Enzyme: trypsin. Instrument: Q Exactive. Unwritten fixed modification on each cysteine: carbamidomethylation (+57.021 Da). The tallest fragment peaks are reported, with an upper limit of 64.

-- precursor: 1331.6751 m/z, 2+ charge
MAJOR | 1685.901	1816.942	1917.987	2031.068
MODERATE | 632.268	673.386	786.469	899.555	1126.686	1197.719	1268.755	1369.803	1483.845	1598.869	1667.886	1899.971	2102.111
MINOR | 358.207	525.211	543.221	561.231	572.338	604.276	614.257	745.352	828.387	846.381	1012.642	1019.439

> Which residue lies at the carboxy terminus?
Lysine (K).

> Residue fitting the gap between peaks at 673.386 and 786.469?
The spacing of 113.083 matches leucine or isoleucine (L/I), whose residue mass is 113.084.

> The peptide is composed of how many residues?
26 residues in total.

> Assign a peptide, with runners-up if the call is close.
- ELCSAAITMSDNTAANLLLTTIGGPK (99%)

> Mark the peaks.
358.207: y4
543.221: b5-18
561.231: b5
572.338: y6
604.276: a6
614.257: b6-18
632.268: b6
673.386: y7
745.352: b7
786.469: y8
828.387: b8-18
899.555: y9
1012.642: y10
1126.686: y11
1197.719: y12
1268.755: y13
1369.803: y14
1483.845: y15
1598.869: y16
1667.886: y17-18
1685.901: y17
1816.942: y18
1899.971: y19-18
1917.987: y19
2031.068: y20
2102.111: y21